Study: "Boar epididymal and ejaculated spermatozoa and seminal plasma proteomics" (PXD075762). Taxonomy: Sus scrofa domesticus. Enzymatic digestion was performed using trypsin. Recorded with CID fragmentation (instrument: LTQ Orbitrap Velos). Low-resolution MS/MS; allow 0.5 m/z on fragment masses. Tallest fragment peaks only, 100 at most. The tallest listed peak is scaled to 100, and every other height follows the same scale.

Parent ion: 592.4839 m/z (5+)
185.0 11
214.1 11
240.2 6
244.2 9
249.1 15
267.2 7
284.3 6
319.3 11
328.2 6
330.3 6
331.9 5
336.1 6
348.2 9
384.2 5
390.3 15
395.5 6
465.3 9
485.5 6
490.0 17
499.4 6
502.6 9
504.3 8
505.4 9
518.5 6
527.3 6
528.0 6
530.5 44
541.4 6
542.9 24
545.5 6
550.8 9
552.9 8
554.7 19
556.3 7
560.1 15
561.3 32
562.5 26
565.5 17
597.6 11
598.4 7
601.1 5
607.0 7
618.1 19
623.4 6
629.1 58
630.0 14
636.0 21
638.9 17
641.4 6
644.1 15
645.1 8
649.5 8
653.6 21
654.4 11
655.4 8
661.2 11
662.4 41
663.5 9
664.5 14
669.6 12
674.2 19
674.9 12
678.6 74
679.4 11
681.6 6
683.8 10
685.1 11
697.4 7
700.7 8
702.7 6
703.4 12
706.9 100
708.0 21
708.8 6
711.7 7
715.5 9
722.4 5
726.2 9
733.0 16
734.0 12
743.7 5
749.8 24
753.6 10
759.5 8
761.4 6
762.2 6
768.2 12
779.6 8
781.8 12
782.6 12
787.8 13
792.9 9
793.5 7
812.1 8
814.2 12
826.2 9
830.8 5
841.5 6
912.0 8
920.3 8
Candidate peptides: unassigned
Measured neutral mass: 2957.383 Da